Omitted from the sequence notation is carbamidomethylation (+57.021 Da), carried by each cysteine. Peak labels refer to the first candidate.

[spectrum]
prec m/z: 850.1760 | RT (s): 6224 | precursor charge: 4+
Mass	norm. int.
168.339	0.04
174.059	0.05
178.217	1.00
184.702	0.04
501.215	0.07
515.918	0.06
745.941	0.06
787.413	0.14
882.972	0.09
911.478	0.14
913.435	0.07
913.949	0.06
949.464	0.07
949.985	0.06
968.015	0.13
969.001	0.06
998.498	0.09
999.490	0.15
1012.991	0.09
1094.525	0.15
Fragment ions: y6 at 787.413, y8 +PD at 999.490, y15++ at 913.435, y17++ +QA at 1012.991, y18++ +Y at 1094.525, b1 +(ac)-M at 174.059, b9 at 998.498
Candidate sequences:
  (ac)-MEGAKPTLQLVYQAVQALYHDPDPSGK(gg)ER (confidence 90%)
Theoretical neutral mass: 3396.6772 Da
Mass error: -0.7 ppm
Bonds covered: 7 of 28
Neutral mass: 3396.675 Da

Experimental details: Source species: Homo sapiens. Recorded for this sample: strain: HEK293T; material: cells; genotype: mysterin wild type overexpression; extract: K-ε-GG ubiquitin remnant peptide enrichment. Digestion of the proteins employed trypsin. Setup: Orbitrap Fusion Lumos, HCD.